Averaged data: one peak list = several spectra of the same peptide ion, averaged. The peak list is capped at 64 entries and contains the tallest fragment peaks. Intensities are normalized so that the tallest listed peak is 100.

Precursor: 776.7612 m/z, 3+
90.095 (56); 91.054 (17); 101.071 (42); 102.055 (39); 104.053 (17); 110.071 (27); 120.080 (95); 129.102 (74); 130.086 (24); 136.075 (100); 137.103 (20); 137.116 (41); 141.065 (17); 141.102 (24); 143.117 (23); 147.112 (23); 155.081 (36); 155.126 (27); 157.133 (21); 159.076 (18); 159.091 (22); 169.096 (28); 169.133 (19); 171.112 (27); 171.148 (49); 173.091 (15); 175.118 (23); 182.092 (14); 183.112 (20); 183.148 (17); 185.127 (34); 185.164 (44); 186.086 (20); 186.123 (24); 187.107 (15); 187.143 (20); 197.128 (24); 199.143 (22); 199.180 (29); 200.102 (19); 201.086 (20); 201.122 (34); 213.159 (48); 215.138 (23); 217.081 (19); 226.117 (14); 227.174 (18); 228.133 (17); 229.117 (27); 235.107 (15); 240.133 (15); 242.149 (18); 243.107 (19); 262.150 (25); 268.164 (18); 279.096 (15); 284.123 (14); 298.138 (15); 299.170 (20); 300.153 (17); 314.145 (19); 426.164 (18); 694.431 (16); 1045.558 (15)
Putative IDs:
  VVYDFVNVIQGDATLNQALIK(+8) - tentative, 60%
Labelled peaks: 101.071 -> imm. Q; 120.080 -> imm. F; 136.075 -> imm. Y; 137.116 -> y1-H2O; 155.126 -> y1; 171.148 -> a2; 199.143 -> b2; 694.431 -> y6

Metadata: The sample material stems from Escherichia coli. These are HCD spectra.